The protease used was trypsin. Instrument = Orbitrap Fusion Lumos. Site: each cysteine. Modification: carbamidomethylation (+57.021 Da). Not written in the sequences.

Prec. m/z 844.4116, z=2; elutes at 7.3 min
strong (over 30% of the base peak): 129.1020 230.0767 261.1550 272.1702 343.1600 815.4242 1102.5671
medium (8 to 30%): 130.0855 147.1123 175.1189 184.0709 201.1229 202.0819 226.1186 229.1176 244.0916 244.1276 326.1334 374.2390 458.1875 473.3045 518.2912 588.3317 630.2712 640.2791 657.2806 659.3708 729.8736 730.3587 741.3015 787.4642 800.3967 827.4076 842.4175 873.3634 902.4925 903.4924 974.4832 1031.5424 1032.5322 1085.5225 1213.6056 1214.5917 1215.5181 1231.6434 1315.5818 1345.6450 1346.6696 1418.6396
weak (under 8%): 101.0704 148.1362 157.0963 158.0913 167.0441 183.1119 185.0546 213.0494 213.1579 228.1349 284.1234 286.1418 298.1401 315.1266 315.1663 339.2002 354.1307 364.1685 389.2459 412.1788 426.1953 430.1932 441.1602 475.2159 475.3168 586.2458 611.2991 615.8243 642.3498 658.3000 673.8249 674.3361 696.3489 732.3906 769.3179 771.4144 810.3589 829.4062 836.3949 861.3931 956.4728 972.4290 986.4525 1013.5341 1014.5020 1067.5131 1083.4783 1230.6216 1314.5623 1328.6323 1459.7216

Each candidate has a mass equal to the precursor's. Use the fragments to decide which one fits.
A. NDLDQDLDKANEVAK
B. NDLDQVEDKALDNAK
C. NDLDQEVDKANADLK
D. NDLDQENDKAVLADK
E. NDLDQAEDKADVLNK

Answer: E
Matched b and y ions: 10 for A, 10 for B, 10 for C, 10 for D and 20 for E.

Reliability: very high
Assignments:
y1: 147.1123
y2: 261.1550
y3: 374.2390
y4: 473.3045
y5: 588.3317
y6: 659.3708
y7: 787.4642
y8: 902.4925
y9: 1031.5424
y10: 1102.5671
y11: 1230.6216
y11++: 615.8243
y12: 1345.6450
y13++: 729.8736
b2: 230.0767
b3: 343.1600
b4: 458.1875
b5: 586.2458
b6: 657.2806
b11: 1215.5181
y1-H2O: 129.1020
y1-NH3: 130.0855
y2-NH3: 244.1276
y6-NH3: 642.3498
y9-NH3: 1014.5020
y11-NH3: 1213.6056
y12-NH3: 1328.6323
b2-NH3: 213.0494
b3-NH3: 326.1334
b4-NH3: 441.1602
a2: 202.0819
a3: 315.1663
a4: 430.1932
int. DL-CO: 201.1229
int. VL: 213.1579
int. LN: 228.1349
int. DL: 229.1176
int. DQ: 244.0916
int. DQA: 315.1266
imm Q: 101.0704
y8 M+1: 903.4924